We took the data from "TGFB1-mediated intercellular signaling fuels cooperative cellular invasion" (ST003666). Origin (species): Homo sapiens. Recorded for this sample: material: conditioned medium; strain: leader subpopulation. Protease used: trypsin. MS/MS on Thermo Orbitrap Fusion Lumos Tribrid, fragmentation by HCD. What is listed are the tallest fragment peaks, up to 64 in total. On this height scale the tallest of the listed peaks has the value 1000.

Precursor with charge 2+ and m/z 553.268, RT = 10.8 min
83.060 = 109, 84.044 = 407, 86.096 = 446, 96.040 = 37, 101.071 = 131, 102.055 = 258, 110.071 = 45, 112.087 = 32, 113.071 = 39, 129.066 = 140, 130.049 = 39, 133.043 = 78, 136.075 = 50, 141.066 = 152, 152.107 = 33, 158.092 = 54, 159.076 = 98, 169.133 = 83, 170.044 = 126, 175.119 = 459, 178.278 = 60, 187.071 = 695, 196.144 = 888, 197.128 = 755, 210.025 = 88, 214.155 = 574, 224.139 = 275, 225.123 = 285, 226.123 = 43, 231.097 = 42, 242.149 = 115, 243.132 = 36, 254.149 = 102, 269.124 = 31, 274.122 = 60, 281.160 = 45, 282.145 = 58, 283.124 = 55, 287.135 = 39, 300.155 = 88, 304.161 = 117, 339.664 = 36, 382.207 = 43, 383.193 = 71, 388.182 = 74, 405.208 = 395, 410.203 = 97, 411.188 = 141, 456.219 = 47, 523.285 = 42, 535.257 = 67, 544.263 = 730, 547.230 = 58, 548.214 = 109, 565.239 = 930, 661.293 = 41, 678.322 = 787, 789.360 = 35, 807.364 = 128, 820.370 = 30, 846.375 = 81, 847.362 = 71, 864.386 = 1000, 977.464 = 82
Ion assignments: 84.044: Imm-E-H2O; 86.096: Imm-L/I; 101.071: a1; 102.055: Imm-E; 112.087: Imm-R-NH3; 133.043: Imm-C(cam); 158.092: y1-NH3; 159.076: GE-CO internal; 175.119: y1; 187.071: GE internal; 214.155: a2; 224.139: b2-H2O; 225.123: b2-NH3; 231.097: TE internal; 242.149: b2; 243.132: EL internal; 274.122: LC[Carbamidomethyl] internal; 281.160: b3-H2O; 282.145: b3-NH3; 283.124: y4++; 287.135: y2-NH3; 300.155: LGE internal; 304.161: y2; 339.664: y5++; 388.182: y3-NH3; 405.208: y3; 410.203: b4-H2O; 411.188: b4-NH3; 523.285: b5-H2O; 544.263: precursor-H2O++; 547.230: y4-H2O; 548.214: y4-NH3; 565.239: y4; 661.293: y5-NH3; 678.322: y5; 789.360: y6-H2O; 807.364: y6; 846.375: y7-H2O; 847.362: y7-NH3; 864.386: y7; 977.464: y8
Likeliest peptide: QLGELC[Carbamidomethyl]TER - almost certain
Elemental formula: C44H76N14O17S
Theoretical neutral mass: 1104.5234 Da
Bonds covered: 8 of 8
Species: Homo sapiens
Neutral mass: 1104.521 Da